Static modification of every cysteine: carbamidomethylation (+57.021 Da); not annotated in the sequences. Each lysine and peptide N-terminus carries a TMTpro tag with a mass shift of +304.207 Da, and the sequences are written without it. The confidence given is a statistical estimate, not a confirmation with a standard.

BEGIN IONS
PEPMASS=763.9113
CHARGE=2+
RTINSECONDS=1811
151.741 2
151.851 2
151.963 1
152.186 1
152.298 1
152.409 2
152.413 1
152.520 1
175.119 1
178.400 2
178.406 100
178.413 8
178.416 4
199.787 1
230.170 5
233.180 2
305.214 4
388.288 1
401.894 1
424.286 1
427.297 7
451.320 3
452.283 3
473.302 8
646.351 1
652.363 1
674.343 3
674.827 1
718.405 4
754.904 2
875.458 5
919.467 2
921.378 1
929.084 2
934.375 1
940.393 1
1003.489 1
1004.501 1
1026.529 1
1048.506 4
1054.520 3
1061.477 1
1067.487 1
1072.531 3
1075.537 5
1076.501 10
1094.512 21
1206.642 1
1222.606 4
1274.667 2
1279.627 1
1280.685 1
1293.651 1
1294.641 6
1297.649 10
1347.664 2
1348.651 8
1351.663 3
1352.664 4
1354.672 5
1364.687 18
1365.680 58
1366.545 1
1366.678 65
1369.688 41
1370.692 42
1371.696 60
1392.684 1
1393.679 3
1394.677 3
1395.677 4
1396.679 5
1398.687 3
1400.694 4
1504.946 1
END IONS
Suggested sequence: FAECLEK and a sodium ion in place of a proton (+21.982 Da), position not fixed by the fragments (doubtful)
Ions assigned:
mz,ion
305.21,tag ion
424.29,a1
451.32,y1
452.28,b1
652.36,b3
754.90,prec-18^2
875.46,y4
1004.50,y5
1048.51,a6
1075.54,y6
1076.50,b6

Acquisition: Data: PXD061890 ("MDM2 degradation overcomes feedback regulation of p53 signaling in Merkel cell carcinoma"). The sample is from Homo sapiens. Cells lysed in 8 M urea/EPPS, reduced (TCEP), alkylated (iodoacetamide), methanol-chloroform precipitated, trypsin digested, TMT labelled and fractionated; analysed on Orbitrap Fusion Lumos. Proteins were digested with trypsin. Instrument: Orbitrap Fusion Lumos (fragmentation by HCD).